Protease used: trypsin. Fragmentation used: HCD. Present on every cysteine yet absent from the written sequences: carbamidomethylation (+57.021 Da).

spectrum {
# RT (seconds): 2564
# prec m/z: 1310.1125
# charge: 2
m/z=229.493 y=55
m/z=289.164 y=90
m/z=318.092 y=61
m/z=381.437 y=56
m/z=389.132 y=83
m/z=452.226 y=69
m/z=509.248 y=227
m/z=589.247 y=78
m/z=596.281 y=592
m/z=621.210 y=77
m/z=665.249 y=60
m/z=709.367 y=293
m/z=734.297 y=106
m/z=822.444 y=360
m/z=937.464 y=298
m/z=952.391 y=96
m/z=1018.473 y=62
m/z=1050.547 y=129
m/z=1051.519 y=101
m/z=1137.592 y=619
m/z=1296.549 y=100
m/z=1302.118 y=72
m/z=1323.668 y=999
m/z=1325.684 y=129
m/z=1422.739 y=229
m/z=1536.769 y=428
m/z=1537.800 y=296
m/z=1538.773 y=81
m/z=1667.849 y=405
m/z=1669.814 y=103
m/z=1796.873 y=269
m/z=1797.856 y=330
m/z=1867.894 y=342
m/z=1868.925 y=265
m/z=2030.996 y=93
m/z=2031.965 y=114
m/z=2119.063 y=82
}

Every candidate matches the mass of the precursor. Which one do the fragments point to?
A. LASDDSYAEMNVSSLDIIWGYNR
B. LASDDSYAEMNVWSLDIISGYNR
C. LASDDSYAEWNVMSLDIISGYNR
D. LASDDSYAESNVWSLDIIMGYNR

B, peptide LASDDSYAEMNVWSLDIISGYNR.

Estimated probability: 99%
Explained peaks:
- y2, 289.164
- internal SDD, 318.092
- internal ASDD, 389.132
- y3, 452.226
- y4, 509.248
- b6, 589.247
- y5, 596.281
- y6, 709.367
- b7-H2O, 734.297
- y7, 822.444
- y8, 937.464
- b9, 952.391
- y9, 1050.547
- y10, 1137.592
- b12, 1296.549
- y11, 1323.668
- y12, 1422.739
- y13, 1536.769
- y14, 1667.849
- y15, 1796.873
- y16, 1867.894
- y17, 2030.996